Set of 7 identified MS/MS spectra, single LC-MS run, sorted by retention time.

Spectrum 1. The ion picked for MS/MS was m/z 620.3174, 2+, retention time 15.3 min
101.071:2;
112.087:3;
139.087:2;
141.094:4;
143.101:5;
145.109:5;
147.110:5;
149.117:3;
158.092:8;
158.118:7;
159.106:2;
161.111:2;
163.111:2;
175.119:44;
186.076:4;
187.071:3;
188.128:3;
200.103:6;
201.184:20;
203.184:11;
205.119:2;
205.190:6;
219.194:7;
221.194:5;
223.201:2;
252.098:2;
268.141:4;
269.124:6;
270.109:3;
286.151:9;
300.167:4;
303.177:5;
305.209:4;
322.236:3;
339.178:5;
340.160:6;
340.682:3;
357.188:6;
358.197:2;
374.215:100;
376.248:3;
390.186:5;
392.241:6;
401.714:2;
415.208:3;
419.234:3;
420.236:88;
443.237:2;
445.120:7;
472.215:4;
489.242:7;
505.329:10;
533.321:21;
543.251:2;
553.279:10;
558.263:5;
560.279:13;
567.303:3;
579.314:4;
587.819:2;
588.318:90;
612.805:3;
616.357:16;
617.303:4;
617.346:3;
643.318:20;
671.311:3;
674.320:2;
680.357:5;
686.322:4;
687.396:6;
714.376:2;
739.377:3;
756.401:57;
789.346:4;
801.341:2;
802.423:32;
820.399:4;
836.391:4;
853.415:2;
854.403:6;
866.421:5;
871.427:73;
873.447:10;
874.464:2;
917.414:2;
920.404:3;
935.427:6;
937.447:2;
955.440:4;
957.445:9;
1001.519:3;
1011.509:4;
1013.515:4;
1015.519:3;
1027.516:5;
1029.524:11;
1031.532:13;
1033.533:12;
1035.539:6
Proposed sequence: [iTRAQ8plex]-DLM[Oxidation]ADAQR - very high
Mods: an iTRAQ 8-plex tag on the N-terminus and oxidation on M3 | Mass error: -2.4 ppm | Protein: Arylsulfatase A (Arsa, F7FF93) | Order taken from the database: none
Interpreted peaks:
101.071  imm(Q)
112.087  imm(R-NH3)
158.092  y1-NH3
175.119  y1
286.151  y2-NH3
303.177  y2
305.209  cleaved tag
357.188  y3-NH3
358.197  y3-NH3 13C
374.215  y3
392.241  a1
420.236  b1
472.215  y4-NH3
489.242  y4
505.329  a2
533.321  b2
543.251  y5-NH3
560.279  y5
588.318  precursor-CH4SO²⁺
616.357  b3-CH4SO
643.318  y6-CH4SO
680.357  b3
687.396  b4-CH4SO
756.401  y7-CH4SO
802.423  b5-CH4SO
820.399  y7
866.421  b5
937.447  b6
1001.519  b7-CH4SO

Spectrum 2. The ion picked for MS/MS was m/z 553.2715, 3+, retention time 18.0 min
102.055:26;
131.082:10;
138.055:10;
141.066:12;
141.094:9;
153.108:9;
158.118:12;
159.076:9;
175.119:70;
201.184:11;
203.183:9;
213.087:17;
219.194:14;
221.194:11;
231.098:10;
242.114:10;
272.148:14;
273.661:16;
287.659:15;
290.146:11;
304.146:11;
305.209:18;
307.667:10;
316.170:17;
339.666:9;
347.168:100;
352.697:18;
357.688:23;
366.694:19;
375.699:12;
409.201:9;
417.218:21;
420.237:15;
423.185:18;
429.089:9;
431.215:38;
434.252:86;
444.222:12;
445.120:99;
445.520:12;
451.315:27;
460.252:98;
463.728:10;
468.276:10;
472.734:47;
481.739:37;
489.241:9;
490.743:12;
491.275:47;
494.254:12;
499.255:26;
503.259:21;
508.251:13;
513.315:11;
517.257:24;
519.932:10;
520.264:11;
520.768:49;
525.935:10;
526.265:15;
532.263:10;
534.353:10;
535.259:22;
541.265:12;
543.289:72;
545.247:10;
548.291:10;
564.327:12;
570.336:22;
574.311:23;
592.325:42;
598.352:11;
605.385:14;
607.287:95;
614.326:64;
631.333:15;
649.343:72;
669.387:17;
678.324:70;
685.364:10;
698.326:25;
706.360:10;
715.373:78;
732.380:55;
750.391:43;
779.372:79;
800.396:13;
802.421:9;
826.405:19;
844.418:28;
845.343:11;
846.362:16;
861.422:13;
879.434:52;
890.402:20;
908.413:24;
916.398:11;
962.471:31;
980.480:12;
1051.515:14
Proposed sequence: [iTRAQ8plex]-EGTGTETAM[Oxidation]IGDR - very high
Mods: an iTRAQ 8-plex tag on the N-terminus and oxidation on M9 | Mass error: -0.3 ppm | Protein: Peptidyl-prolyl cis-trans isomerase FKBP4 (Fkbp4, Q9QVC8) | Order taken from the database: none
Interpreted peaks:
102.055  imm(E)
131.082  int. GT-CO
141.066  int. GT-H2O
159.076  int. GT
175.119  y1
213.087  int. TE-H2O
231.098  int. TE
272.148  y5-CH4SO²⁺
290.146  y2
304.146  y5²⁺
305.209  cleaved tag
307.667  y6-CH4SO²⁺
339.666  y6²⁺
347.168  y3
434.252  b1
460.252  y4
491.275  b2
543.289  y5-CH4SO
564.327  a3
574.311  b3-H2O
592.325  b3
607.287  y5
614.326  y6-CH4SO
631.333  b4-H2O
649.343  b4
678.324  y6
715.373  y7-CH4SO
732.380  b5-H2O
750.391  b5
779.372  y7
844.418  y8-CH4SO
861.422  b6-H2O
879.434  b6
890.402  y8-H2O
908.413  y8
962.471  b7-H2O
980.480  b7
1051.515  b8

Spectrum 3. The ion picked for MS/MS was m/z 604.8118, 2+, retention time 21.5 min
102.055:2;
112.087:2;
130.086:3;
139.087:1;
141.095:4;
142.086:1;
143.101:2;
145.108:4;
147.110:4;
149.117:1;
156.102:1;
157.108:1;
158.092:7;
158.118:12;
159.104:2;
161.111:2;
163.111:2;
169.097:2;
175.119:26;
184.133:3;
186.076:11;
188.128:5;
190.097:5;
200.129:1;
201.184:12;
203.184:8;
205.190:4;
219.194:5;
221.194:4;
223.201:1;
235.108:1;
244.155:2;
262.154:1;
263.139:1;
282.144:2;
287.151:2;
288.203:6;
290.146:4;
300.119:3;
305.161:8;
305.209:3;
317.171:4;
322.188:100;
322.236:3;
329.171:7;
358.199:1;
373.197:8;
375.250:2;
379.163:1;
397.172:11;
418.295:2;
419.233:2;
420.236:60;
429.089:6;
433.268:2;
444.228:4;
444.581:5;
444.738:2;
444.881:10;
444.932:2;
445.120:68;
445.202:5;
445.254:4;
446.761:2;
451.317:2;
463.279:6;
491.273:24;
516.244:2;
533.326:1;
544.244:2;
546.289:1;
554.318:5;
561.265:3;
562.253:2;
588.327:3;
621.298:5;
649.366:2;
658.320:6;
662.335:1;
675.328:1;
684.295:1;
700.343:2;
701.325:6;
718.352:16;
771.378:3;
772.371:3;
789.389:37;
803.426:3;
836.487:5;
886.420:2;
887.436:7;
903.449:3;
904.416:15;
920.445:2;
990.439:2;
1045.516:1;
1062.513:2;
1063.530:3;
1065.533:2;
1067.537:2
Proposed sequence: [iTRAQ8plex]-DAPPSDFR - very high
Mods: an iTRAQ 8-plex tag on the N-terminus | Mass error: -4.1 ppm | Protein: RNA binding motif protein 6 (Rbm6, A0A8I6A326) | Order taken from the database: P4-D6
Interpreted peaks:
112.087  imm(R-NH3)
157.108  y1-H2O
158.092  y1-NH3
169.097  int. AP
175.119  y1
282.144  int. PPS
300.119  int. PSD
305.161  y2-NH3
305.209  cleaved tag
322.188  y2
397.172  int. PPSD
420.236  b1
463.279  a2
491.273  b2
544.244  int. PPSDF
588.327  b3
621.298  y5
700.343  y6-H2O
701.325  y6-NH3
718.352  y6
771.378  y7-H2O
772.371  y7-NH3
789.389  y7
887.436  b6

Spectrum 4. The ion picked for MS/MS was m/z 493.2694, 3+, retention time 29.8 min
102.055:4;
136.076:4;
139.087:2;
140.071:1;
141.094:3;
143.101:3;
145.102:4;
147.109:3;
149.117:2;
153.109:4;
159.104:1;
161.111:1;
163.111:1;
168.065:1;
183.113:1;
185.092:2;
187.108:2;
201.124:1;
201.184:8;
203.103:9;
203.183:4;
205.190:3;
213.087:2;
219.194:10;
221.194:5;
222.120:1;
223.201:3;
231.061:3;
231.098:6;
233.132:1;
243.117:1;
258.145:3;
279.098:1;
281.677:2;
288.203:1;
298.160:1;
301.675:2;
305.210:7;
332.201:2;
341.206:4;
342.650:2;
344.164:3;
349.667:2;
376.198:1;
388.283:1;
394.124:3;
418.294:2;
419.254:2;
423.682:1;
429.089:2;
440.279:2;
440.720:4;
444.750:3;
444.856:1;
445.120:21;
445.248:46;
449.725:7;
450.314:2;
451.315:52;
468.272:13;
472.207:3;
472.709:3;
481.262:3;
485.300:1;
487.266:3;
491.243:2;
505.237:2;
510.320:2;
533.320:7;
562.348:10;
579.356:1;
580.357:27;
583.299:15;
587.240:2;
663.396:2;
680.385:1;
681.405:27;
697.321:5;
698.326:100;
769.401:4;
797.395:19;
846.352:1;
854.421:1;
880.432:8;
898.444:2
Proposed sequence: [iTRAQ8plex]-YDDVTEK[iTRAQ8plex] - very high
Mods: an iTRAQ 8-plex tag on the N-terminus and an iTRAQ 8-plex tag on K7 | Mass error: -3.9 ppm | Protein: B-cell receptor-associated protein (Bcap31, A0A0G2JXK2) | Order taken from the database: none
Interpreted peaks:
102.055  imm(E)
136.076  imm(Y)
183.113  int. VT-H2O
201.124  int. VT
203.103  int. TE-CO
213.087  int. TE-H2O
231.061  int. DD
231.098  int. TE
281.677  y2-H2O²⁺
305.210  cleaved tag
332.201  y3-H2O²⁺
341.206  y3²⁺
440.279  a1
451.315  y1
468.272  b1
487.266  precursor-H2O³⁺
562.348  y2-H2O
580.357  y2
583.299  b2
663.396  y3-H2O
681.405  y3
698.326  b3
769.401  a4
797.395  b4
880.432  b5-H2O
898.444  b5

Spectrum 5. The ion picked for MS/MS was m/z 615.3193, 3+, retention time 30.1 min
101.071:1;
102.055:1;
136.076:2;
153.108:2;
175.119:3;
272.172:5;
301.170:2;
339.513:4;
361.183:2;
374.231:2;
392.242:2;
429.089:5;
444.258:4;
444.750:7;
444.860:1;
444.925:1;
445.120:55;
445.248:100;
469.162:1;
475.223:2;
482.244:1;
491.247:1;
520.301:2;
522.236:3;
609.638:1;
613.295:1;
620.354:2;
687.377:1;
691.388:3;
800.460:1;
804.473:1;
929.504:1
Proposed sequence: [iTRAQ8plex]-SEVALNGQQPEDPR - high
Mods: an iTRAQ 8-plex tag on the N-terminus | Mass error: -1.0 ppm | Protein: Similar to human chromosome 6 open reading frame 132 (C9h6orf132, A0A8I6A9H1) | Order taken from the database: E2-V3, N6-Q9, P10-D12
Interpreted peaks:
101.071  imm(Q)
102.055  imm(E)
175.119  y1
272.172  y2
392.242  b1
609.638  precursor-NH3³⁺
613.295  y5
620.354  b3
691.388  b4
804.473  b5

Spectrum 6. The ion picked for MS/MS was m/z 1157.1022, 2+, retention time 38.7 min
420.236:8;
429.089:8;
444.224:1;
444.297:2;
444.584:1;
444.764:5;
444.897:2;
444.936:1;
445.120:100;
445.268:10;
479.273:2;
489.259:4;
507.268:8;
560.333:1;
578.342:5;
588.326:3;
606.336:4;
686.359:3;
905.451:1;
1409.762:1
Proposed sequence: [iTRAQ8plex]-DSVPSDSPPITVQPQANTR - high
Mods: an iTRAQ 8-plex tag on the N-terminus | Mass error: -0.7 ppm | Protein: AVL9 cell migration associated (Avl9, A0ABK0LC07) | Order taken from the database: P4-D6, S7-Q13, P14-R19
Interpreted peaks:
420.236  b1
479.273  a2
489.259  b2-H2O
507.268  b2
578.342  a3
588.326  b3-H2O
606.336  b3
686.359  y6
905.451  b6

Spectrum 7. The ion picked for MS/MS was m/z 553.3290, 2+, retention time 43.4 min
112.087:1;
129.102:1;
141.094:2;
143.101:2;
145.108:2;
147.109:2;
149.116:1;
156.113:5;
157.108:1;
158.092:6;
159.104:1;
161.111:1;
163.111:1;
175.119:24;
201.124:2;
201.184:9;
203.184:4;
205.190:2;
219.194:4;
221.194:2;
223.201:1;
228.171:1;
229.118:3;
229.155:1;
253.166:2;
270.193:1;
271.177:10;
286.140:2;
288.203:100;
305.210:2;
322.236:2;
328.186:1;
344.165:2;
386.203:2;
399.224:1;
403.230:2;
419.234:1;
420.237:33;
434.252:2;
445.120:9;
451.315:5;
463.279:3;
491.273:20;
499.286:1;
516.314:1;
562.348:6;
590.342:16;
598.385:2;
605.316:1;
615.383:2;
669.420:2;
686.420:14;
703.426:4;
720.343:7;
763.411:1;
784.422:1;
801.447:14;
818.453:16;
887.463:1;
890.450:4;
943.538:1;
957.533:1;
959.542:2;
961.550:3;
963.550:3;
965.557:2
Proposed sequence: [iTRAQ8plex]-DAVLDLR - very high
Mods: an iTRAQ 8-plex tag on the N-terminus | Mass error: -1.0 ppm | Protein: TAP binding protein (Tapbp, A0ABK0LGP5) | Order taken from the database: none
Interpreted peaks:
112.087  imm(R-NH3)
157.108  y1-H2O
158.092  y1-NH3
175.119  y1
201.124  int. LD-CO
229.118  int. LD
270.193  y2-H2O
271.177  y2-NH3
288.203  y2
305.210  cleaved tag
328.186  int. VLD
386.203  y3-NH3
399.224  int. AVLD
403.230  y3
420.237  b1
463.279  a2
491.273  b2
499.286  y4-NH3
516.314  y4
562.348  a3
590.342  b3
615.383  y5
686.420  y6
703.426  b4
818.453  b5

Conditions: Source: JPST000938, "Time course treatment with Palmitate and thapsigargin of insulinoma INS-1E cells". Derived from Rattus rattus. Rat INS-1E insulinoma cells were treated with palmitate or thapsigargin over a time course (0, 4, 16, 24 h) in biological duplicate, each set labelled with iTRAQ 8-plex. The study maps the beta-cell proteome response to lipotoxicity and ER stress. Recorded for this sample: material: INS-1E insulinoma cells; strain: INS-1E. The protein sample was treated with trypsin for digestion. Tandem mass spectra were obtained on LTQ Orbitrap Velos by means of HCD fragmentation.